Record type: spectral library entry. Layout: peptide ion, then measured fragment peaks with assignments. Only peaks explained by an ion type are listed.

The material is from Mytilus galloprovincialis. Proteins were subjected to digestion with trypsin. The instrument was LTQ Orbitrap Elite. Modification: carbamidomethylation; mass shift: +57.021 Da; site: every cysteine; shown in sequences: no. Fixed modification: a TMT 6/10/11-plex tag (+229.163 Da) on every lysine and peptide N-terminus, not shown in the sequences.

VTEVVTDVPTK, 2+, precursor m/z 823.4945
102.055 4 immonium E
230.170 100 intact tag
301.244 28 a1
329.239 29 b1
330.167 9 int. TEV
376.275 21 y1
430.286 12 b2
477.323 10 y2
531.334 12 a3
559.329 45 b3
574.376 72 y3
630.405 14 a4
658.396 41 b4
673.445 25 y4
757.466 19 b5
788.472 7 y5
858.512 6 b6
889.518 7 y6
955.527 8 b7-H2O
973.541 59 b7
1072.608 10 b8
How sure: 0.99

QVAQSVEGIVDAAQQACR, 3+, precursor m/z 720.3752
101.071 12 immonium Q
133.043 10 immonium C(cam)
143.118 21 int. VA-CO
159.113 12 int. SV-CO
171.113 9 int. VA
175.119 24 y1
187.072 20 int. EG
187.108 8 int. SV
200.104 17 int. AQ
215.104 12 int. VD
229.118 10 int. VE
230.170 18 intact tag
286.140 23 int. VEG
318.123 13 y2-NH3
358.229 35 b1
386.166 9 int. DAAQ
389.162 13 y3-NH3
406.187 12 y3
457.298 56 b2
528.334 76 b3
534.246 18 y4
628.400 12 a4
656.393 86 b4
662.304 14 y5
715.432 12 a5
725.411 41 b5-H2O
733.337 37 y6
743.427 92 b5
804.378 77 y7
842.492 29 b6
902.376 8 y8-NH3
919.405 85 y8
971.539 35 b7
1018.472 68 y9
1028.558 100 b8
1131.553 12 y10
1188.575 33 y11
How sure: 0.99

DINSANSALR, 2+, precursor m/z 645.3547
112.087 17 immonium R-NH3
158.093 13 y1-NH3
175.119 100 y1
230.170 69 intact tag
271.175 11 y2-NH3
273.119 14 int. NSA
345.197 48 b1
430.286 23 a2
458.281 18 b2
572.323 45 b3
659.357 29 b4
718.384 14 y7
730.394 35 b5
832.426 40 y8
844.436 33 b6
931.465 23 b7
945.511 41 y9
985.475 15 b8-NH3
How sure: 0.99

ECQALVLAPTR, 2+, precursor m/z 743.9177
112.087 6 immonium R-NH3
133.043 8 immonium C(cam)
175.119 46 y1
230.170 83 intact tag
259.140 16 y2-NH3
284.197 6 int. ALV
313.187 9 int. QAL
331.217 28 a1
356.193 54 y3-NH3
359.213 32 b1
360.134 22 int. CQA
373.219 28 y3
427.230 17 y4-NH3
444.256 14 y4
473.217 10 int. CQAL
491.248 15 a2
519.244 13 b2
557.341 21 y5
619.308 13 a3
647.301 49 b3
656.409 14 y6
690.345 20 a4
718.339 100 b4
769.492 12 y7
803.428 23 a5
831.422 100 b5
840.530 26 y8
902.499 6 a6
930.490 61 b6
968.586 17 y9
1043.575 24 b7
1128.618 37 y10
How sure: 0.99

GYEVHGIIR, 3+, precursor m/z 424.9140
102.055 14 immonium E
110.071 100 immonium H
112.087 3 immonium R-NH3
136.076 21 immonium Y
143.118 9 int. GI-CO
158.092 7 y1-NH3
167.093 6 int. HG-CO
171.113 3 int. GI
175.119 26 y1
195.088 12 int. HG
230.170 14 intact tag
237.135 2 int. VH
271.176 15 y2-NH3
287.191 15 b1
288.204 2 y2
308.171 6 int. HGI
421.255 3 int. HGII
422.259 23 a2
450.255 34 b2
458.309 63 y4
551.302 45 a3
579.297 71 b3
595.367 21 y5
650.371 11 a4
678.365 14 b4
How sure: 0.99